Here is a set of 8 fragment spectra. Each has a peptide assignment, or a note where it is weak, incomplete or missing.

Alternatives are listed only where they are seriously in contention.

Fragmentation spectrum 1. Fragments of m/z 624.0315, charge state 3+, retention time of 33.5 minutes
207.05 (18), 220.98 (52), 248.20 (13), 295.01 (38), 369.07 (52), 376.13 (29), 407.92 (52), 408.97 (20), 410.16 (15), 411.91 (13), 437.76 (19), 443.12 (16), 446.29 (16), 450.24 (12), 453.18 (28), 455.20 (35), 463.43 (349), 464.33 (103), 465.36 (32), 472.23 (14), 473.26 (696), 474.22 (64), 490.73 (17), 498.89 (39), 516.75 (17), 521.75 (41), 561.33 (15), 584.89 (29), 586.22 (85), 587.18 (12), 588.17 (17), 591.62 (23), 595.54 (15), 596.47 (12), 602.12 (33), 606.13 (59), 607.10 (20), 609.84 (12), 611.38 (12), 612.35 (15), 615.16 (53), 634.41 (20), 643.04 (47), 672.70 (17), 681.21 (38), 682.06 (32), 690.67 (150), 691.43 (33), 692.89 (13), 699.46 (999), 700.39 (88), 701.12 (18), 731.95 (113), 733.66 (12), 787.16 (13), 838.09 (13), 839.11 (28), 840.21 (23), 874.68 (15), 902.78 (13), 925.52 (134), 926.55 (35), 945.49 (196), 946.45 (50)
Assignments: 376.13 -> y1 +K[TMT6plex]; 473.26 -> y2 +P; 925.52 -> y6; 463.43 -> y6++; 498.89 -> y7++ +A; 945.49 -> b8; 521.75 -> b9++ +P; 699.46 -> b12++ +QNI; 690.67 -> b12-H2O++ or b12-NH3++; 700.39 -> y4 or b5; 474.22 -> y2 isotope; 926.55 -> y6 isotope; 946.45 -> b8 isotope
Proposed sequence: K[TMT6plex]PASSSSAPQNIPK[TMT6plex] [80%] / [TMT6plex]-KPASSSSAPQNIPK[TMT6plex] [15%]
The doubt is over which residue is modified.

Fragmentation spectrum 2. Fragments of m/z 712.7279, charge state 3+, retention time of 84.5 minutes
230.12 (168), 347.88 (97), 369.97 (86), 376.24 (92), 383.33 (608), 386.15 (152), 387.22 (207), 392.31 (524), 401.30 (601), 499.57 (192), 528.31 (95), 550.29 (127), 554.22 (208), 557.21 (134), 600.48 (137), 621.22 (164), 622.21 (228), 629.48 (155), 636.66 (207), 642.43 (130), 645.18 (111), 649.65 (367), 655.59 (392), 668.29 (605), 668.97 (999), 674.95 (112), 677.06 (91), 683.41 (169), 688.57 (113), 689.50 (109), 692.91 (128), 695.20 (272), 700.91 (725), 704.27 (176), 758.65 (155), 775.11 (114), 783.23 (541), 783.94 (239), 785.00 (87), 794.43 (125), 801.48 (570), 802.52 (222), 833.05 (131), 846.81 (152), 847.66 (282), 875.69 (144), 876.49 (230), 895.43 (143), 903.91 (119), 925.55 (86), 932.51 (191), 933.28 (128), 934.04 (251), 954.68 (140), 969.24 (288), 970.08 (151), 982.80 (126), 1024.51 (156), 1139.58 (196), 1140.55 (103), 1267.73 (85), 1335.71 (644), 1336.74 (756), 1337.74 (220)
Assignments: 387.22 -> y3 +VLR; 550.29 -> y4 +Y; 621.22 -> y5 +A; 1024.51 -> y9; 1139.58 -> y10 +D; 1335.71 -> y12 +PV; 668.29 -> y12++; 903.91 -> y14++ +LK[TMT6plex]; 932.51 -> y15++ +G; 982.80 -> y16++ +T; 655.59 -> y16+++; 801.48 -> b6; 401.30 -> b6++; 499.57 -> b8++ +PV; 557.21 -> b9++ +D; 600.48 -> b10++ +S; 758.65 -> b13++ +GC[Carbamidomethyl]V; 875.69 -> b15++ +AY; 802.52 -> b6 isotope; 1140.55 -> y10 isotope
Proposed sequence: ATTGLK[TMT6plex]PVDSGC[Carbamidomethyl]VAYVLR [99%]

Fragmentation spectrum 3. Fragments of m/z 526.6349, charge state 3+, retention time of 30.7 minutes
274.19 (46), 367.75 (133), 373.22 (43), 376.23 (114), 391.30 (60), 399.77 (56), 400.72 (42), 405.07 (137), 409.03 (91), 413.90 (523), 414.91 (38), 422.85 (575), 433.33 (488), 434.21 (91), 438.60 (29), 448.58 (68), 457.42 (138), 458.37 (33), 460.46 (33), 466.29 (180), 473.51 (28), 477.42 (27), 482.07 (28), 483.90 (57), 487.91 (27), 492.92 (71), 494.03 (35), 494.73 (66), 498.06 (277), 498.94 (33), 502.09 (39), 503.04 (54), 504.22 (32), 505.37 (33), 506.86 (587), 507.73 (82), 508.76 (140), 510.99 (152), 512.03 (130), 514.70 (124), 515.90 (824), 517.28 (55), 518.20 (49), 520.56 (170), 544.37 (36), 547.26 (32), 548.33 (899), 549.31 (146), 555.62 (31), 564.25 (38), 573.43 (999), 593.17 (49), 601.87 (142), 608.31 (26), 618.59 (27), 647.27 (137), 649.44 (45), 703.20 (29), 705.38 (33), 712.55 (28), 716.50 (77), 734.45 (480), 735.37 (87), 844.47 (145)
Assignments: 376.23 -> y1 +K[TMT6plex]; 433.33 -> y2 +G; 548.33 -> y3 +D; 647.27 -> y4 +V; 734.45 -> y5 +S; 367.75 -> y5++; 544.37 -> b3 +K[TMT6plex]GE; 373.22 -> b5++ +NS; 844.47 -> b6 +V; 422.85 -> b6++; 466.29 -> b7++ +S; 515.90 -> b8++ +V; 573.43 -> b9++ +D; 508.76 -> y8-H2O++; 413.90 -> b6-H2O++; 457.42 -> b7-H2O++; 506.86 -> b8-H2O++; 601.87 -> b10++ or y10-H2O++; 434.21 -> y2 isotope; 549.31 -> y3 isotope; 735.37 -> y5 isotope
Proposed sequence: K[TMT6plex]GENSVSVDGK[TMT6plex] [80%] / [TMT6plex]-KGENSVSVDGK[TMT6plex] [15%]
The doubt is over which residue is modified.

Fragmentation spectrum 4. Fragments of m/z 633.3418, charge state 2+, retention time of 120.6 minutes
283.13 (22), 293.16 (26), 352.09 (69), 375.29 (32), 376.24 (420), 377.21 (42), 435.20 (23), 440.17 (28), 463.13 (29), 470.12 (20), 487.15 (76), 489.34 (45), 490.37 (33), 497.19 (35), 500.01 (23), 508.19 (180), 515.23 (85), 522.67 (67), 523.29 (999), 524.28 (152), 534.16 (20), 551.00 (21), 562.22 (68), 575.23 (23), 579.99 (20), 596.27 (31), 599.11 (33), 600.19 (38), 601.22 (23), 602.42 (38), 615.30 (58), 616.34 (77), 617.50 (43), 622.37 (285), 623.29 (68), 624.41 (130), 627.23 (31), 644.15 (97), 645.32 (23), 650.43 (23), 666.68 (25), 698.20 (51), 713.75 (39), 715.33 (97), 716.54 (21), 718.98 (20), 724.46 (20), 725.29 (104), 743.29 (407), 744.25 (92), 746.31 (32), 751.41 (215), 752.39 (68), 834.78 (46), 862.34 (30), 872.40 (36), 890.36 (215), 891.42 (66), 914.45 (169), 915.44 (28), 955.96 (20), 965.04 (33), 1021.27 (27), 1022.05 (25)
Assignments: 376.24 -> y1 +K[TMT6plex]; 523.29 -> y2 +F; 622.37 -> y3 +V; 751.41 -> y4 +E; 914.45 -> y5 +Y; 352.09 -> b3 +FGF; 515.23 -> b4 +Y; 644.15 -> b5 +E; 743.29 -> b6 +V; 890.36 -> b7 +F; 497.19 -> b4-H2O; 725.29 -> b6-H2O; 872.40 -> b7-H2O; 487.15 -> a4; 715.33 -> a6; 862.34 -> a7; 624.41 -> prec-H2O++; 377.21 -> y1 isotope; 524.28 -> y2 isotope; 623.29 -> y3 isotope; 645.32 -> b5 isotope; 744.25 -> b6 isotope; 752.39 -> y4 isotope; 891.42 -> b7 isotope; 915.44 -> y5 isotope
Proposed sequence: FGFYEVFK[TMT6plex] [99%]

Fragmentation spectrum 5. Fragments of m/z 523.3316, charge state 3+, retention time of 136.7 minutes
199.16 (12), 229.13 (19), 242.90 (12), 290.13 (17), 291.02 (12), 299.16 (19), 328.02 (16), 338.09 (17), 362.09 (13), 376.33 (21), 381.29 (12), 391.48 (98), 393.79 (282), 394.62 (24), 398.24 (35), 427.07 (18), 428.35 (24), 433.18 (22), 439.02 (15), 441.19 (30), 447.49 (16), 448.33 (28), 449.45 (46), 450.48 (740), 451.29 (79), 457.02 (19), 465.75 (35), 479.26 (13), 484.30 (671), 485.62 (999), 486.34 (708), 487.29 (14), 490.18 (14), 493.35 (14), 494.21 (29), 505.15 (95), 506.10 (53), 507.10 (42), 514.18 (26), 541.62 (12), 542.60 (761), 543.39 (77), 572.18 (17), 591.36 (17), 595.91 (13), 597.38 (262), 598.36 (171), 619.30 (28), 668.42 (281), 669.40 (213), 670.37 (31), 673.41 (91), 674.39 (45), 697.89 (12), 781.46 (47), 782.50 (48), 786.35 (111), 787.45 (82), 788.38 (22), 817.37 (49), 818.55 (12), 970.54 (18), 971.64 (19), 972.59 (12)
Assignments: 484.30 -> y4; 597.38 -> y5 +L; 668.42 -> y6 +A; 781.46 -> y7 +L; 391.48 -> y7++; 673.41 -> b5; 786.35 -> b6 +L; 393.79 -> b6++; 450.48 -> b7++ +L; 485.62 -> b8++ +A; 542.60 -> b9++ +L; 674.39 -> b5 isotope
Proposed sequence: [TMT6plex]-ATAEALLALPVLR selected as M+1 [80%] / something unlisted [20%]

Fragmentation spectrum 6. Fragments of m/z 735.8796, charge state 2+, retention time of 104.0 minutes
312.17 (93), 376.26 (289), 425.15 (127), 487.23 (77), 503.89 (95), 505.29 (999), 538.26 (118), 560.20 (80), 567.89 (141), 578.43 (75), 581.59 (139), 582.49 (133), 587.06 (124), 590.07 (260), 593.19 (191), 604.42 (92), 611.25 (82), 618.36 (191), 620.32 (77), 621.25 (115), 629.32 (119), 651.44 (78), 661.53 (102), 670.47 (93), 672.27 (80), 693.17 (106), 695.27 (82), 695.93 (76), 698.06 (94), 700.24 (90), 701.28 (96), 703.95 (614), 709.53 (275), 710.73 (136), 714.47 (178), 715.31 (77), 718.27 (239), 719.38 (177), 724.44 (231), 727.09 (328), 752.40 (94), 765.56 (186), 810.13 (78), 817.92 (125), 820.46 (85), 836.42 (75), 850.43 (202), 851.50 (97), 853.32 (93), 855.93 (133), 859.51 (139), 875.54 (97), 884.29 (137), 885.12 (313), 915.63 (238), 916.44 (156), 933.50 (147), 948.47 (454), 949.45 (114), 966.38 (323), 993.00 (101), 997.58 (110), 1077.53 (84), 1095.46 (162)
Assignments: 376.26 -> y1 +K[TMT6plex]; 505.29 -> y2 +E; 618.36 -> y3 +I; 719.38 -> y4 +T; 850.43 -> y5 +M; 997.58 -> y6 +F; 629.32 -> y8++ +EM; 621.25 -> b5; 752.40 -> b6 +M; 853.32 -> b7 +T; 966.38 -> b8 +I; 1095.46 -> b9 +E; 487.23 -> y2-H2O; 620.32 -> y8-H2O++; 836.42 -> b7-NH3; 948.47 -> b8-H2O; 1077.53 -> b9-H2O; 727.09 -> prec-H2O++; 851.50 -> y5 isotope; 949.45 -> b8-H2O isotope
Proposed sequence: NVEMFMTIEK[TMT6plex] [99%]

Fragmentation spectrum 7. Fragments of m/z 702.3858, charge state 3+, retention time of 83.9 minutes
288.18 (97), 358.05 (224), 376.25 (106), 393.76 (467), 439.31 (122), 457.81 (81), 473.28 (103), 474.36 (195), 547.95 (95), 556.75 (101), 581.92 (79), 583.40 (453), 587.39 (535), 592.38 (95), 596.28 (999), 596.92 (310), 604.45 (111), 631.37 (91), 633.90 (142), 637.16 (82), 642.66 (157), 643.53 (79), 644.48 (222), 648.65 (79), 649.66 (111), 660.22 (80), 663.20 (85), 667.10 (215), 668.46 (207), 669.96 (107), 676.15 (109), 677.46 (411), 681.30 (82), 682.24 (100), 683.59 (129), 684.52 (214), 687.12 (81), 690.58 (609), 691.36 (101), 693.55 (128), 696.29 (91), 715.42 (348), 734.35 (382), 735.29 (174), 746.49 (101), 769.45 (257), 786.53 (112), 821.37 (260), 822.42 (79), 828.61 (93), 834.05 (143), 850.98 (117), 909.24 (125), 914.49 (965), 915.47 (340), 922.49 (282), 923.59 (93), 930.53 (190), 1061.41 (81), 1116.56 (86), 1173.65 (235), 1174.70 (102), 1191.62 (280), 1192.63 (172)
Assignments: 439.31 -> y3 +YTR; 734.35 -> y6 +PVV; 821.37 -> y7 +S; 922.49 -> y8 +T; 1191.62 -> y11 +PTA; 596.28 -> y11++; 660.22 -> y12++ +Q; 644.48 -> b4; 715.42 -> b5 +A; 786.53 -> b6 +A; 393.76 -> b6++; 914.49 -> b7 +Q; 556.75 -> b9++ +PT; 592.38 -> b10++ +A; 834.05 -> b15++; 1173.65 -> y11-H2O; 587.39 -> y11-H2O++; 583.40 -> b10-H2O++; 633.90 -> b11-H2O++; 677.46 -> b12-H2O++; 547.95 -> y10++ or b9-H2O++; 735.29 -> y6 isotope; 822.42 -> y7 isotope; 923.59 -> y8 isotope; 1174.70 -> y11-H2O isotope; 1192.63 -> y11 isotope
Proposed sequence: [TMT6plex]-IDSVAAQPTATSPVVYTR [99%]

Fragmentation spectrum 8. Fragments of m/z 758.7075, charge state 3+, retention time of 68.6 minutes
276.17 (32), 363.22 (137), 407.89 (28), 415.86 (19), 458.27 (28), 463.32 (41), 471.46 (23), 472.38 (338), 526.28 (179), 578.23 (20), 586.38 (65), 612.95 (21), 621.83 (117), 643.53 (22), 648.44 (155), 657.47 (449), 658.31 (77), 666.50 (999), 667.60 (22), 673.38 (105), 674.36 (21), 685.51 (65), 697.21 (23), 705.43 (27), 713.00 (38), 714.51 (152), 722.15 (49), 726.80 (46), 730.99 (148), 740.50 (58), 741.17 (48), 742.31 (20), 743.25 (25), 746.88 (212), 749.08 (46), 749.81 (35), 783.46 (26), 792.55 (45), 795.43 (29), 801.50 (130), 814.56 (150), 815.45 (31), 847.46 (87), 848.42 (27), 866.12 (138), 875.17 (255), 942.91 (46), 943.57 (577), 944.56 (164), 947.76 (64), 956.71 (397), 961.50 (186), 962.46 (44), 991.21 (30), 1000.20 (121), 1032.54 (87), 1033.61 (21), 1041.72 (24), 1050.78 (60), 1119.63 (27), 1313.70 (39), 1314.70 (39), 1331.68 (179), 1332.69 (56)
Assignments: 276.17 -> y2 +TR; 363.22 -> y3 +S; 526.28 -> y4 +Y; 673.38 -> y5 +F; 847.46 -> y7 +SS; 961.50 -> y8 +N; 1032.54 -> y9 +A; 1119.63 -> y10 +S; 1331.68 -> y12 +PD; 666.50 -> y12++; 730.99 -> y13++ +E; 795.43 -> y14++ +E; 471.46 -> b2 +K[TMT6plex]L; 586.38 -> b3 +D; 685.51 -> b4 +V; 814.56 -> b5 +E; 407.89 -> b5++; 943.57 -> b6 +E; 472.38 -> b6++; 621.83 -> b9++ +PDS; 1313.70 -> b10 +A; 657.47 -> b10++; 714.51 -> b11++ +N; 801.50 -> b13++ +SS; 875.17 -> b14++ +F; 956.71 -> b15++ +Y; 1000.20 -> b16++ +S; 1050.78 -> b17++ +T; 612.95 -> b9-H2O++; 648.44 -> b10-H2O++; 705.43 -> b11-H2O++; 792.55 -> b13-H2O++; 866.12 -> b14-H2O++; 674.36 -> y5 isotope; 815.45 -> b5 isotope; 848.42 -> y7 isotope; 944.56 -> b6 isotope; 962.46 -> y8 isotope; 1033.61 -> y9 isotope; 1332.69 -> y12 isotope
Proposed sequence: K[TMT6plex]LDVEEPDSANSSFYSTR [95%]

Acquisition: Taxonomy: Homo sapiens. Live SH-SY5Y cells treated with probe (5 µM) ± competitor (25 µM) 30 min; lysis, CuAAC click to biotin-azide, MeOH/CHCl3 precipitation, reduction/alkylation, streptavidin enrichment, on-bead trypsin digestion, TMT labelling, fractionation; Orbitrap Fusion Lumos. Recorded for this sample: strain: SH-SY5Y; material: cell lysate; extract: streptavidin enrichment of probe-labelled proteins. Protease: trypsin. The measurements used Orbitrap Fusion Lumos as the mass spectrometer and CID for fragmentation. MS2 resolution: low (0.5 m/z tolerance).